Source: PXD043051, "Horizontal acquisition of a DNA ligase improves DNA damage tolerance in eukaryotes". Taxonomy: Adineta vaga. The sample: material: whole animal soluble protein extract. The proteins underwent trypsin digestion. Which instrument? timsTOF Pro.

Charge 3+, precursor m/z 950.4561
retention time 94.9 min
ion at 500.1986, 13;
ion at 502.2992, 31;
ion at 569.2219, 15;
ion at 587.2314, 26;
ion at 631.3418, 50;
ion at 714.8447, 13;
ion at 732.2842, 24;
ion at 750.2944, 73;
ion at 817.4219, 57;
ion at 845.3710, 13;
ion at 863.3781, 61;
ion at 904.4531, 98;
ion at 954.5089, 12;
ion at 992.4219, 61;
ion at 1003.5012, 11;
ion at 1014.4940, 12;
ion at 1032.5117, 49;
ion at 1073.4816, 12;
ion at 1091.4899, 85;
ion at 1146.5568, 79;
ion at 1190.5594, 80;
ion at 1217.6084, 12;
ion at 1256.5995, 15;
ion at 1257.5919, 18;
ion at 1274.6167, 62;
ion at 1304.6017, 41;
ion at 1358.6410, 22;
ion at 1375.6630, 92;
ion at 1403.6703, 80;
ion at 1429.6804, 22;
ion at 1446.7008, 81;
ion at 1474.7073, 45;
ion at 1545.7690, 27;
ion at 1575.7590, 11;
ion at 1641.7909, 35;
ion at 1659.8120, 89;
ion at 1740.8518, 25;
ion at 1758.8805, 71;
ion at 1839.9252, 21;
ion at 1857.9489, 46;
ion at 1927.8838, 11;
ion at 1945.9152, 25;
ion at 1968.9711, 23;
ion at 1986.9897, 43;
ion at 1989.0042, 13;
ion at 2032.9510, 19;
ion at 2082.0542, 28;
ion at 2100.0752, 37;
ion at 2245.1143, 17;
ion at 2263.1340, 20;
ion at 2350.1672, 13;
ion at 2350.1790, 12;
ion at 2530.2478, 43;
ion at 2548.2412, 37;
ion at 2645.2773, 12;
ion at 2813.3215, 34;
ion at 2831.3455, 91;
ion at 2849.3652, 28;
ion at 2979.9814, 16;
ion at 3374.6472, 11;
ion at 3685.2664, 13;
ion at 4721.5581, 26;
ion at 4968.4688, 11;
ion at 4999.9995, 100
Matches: {"ADDPTSYLEVVNVATQNQSWEDLVR": "99%"}
Mods: none
Formula: C123H189N33O45
Explained intensity: 82%
Bonds covered: 17 of 24
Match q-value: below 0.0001
Precursor neutral mass: 2848.346 Da
Ion assignments: 502.30 (y4), 631.34 (y5), 817.42 (y6), 904.45 (y7), 1032.51 (y8), 1146.56 (y9), 1274.62 (y10), 1375.66 (y11), 1446.70 (y12), 1545.77 (y13), 1659.81 (y14), 1758.88 (y15), 1857.95 (y16), 1986.99 (y17), 2100.08 (y18), 2263.13 (y19), 2350.17 (y20), 500.20 (b5), 587.23 (b6), 750.29 (b7), 863.38 (b8), 992.42 (b9), 1091.49 (b10), 1190.56 (b11), 1304.60 (b12), 1403.67 (b13), 1474.71 (b14), 1575.76 (b15), 1945.92 (b18), 2032.95 (b19), 1014.49 (y8-H2O), 1256.60 (y10-H2O), 1257.59 (y10-NH3), 1358.64 (y11-NH3), 1429.68 (y12-NH3), 714.84 (y12-H2O 2+), 1641.79 (y14-H2O), 1839.93 (y16-H2O), 1968.97 (y17-H2O), 2082.05 (y18-H2O), 2245.11 (y19-H2O), 1217.61 (y21-NH3 2+), 2530.25 (y22-H2O), 2645.28 (y23-H2O), 569.22 (b6-H2O), 732.28 (b7-H2O), 845.37 (b8-H2O), 1073.48 (b10-H2O), 2849.37 (precursor)